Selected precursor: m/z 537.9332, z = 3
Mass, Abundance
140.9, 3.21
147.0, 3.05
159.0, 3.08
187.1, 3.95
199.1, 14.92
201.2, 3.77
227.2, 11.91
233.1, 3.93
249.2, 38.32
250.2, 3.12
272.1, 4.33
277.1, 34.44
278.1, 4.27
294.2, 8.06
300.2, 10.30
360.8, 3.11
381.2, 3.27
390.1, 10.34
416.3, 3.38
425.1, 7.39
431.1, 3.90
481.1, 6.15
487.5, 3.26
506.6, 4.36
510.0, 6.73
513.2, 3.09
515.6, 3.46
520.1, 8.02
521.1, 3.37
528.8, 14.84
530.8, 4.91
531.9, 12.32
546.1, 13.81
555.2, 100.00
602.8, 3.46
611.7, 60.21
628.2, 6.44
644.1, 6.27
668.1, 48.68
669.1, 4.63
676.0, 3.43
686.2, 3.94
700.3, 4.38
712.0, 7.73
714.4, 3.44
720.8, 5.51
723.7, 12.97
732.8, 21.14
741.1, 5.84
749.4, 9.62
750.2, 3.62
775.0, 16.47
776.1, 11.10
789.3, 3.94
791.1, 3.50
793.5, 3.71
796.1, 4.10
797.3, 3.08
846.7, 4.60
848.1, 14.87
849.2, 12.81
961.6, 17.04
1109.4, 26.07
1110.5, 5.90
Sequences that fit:
  FEILPYHTMGEFK (high, 99%)
Modified residues: none
Bond coverage: 8 of 12
Measured neutral mass: 1610.778 Da
Order taken from the database: H7-E11
Annotation:
ion	m/z
y1	147.0
y2	294.2
y7(2+)	425.1
y8(2+)	506.6
y9	1109.4
y9(2+)	555.2
y10(2+)	611.7
y11(2+)	668.1
y12(2+)	732.8
b2	277.1
b3	390.1
y9-18(2+)	546.1
a2	249.2
precursor-18(3+)	531.9
y9 M+1	1110.5

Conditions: Enzyme: trypsin. How were the spectra acquired? On Orbitrap Fusion Lumos, using HCD. Fragment m/z values are accurate only to about 0.5.